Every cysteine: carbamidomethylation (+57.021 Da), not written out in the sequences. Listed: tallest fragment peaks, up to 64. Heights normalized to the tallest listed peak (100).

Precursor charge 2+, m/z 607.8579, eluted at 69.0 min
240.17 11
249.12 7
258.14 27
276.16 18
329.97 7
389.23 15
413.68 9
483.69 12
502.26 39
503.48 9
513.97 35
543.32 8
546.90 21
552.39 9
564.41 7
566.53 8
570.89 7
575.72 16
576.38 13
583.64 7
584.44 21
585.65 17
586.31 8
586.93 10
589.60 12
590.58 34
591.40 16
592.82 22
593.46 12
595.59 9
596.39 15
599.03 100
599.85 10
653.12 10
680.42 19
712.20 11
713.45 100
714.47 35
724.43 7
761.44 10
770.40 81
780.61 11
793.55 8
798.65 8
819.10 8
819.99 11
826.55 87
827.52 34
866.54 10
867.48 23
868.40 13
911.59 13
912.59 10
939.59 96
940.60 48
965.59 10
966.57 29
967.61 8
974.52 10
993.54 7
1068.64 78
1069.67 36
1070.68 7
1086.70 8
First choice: none found

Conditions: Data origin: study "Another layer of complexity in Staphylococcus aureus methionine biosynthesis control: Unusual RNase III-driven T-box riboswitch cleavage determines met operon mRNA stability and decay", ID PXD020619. The sample comes from Staphylococcus aureus subsp. aureus str. Newman. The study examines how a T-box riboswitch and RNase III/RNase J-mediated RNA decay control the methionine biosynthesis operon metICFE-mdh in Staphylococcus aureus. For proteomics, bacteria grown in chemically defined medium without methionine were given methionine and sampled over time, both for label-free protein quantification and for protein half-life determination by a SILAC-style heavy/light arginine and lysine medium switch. Recorded for this sample: strain: Newman; material: cells; medium: chemically defined medium without methionine; treatment: methionine addition after methionine deprivation; dose: 10 mM methionine; time: 60 min after methionine addition; method: Orbitrap Elite, label-free. Proteins were proteolysed with trypsin. Fragmentation mode: CID. Low-resolution MS/MS; allow 0.5 m/z on fragment masses.